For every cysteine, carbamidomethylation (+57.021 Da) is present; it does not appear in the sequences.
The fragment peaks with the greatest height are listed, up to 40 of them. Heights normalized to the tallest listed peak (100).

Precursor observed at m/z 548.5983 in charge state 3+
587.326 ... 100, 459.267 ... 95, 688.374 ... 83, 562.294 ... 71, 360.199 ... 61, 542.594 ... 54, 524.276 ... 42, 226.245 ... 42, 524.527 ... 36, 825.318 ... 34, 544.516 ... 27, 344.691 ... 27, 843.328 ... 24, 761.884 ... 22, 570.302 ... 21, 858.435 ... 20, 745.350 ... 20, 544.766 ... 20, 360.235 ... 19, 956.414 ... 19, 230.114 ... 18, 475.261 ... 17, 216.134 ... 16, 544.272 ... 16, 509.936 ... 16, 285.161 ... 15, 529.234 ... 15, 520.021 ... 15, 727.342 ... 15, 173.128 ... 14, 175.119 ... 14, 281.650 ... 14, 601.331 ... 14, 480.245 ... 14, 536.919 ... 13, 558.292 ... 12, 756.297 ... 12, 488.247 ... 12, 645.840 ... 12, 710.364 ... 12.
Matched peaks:
175.119: y1
216.134: b2
230.114: internal-TQ
344.691: y6^2
360.199: y3
459.267: y4
480.245: b9-98^2
529.234: b9^2
542.594: p-18^3
544.272: b10-98^2
570.302: y5-17
587.326: y5
688.374: y6
745.350: b7-98
756.297: b6
825.318: b7-18
843.328: b7
858.435: b8-98
956.414: b8
Assignment: SKFS[Phospho]PESLTQVNAR, high
Theoretical neutral mass: 1642.7716 Da
Matched intensity: 59%
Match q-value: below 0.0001
Observed mass: 1642.773 Da
Residues the ladder does not order: S1-K2, F3-E6, N12-A13

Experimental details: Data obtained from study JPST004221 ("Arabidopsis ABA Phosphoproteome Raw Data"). The sample material stems from Arabidopsis thaliana. Cleavage enzyme: trypsin. Acquisition: HCD on Q Exactive.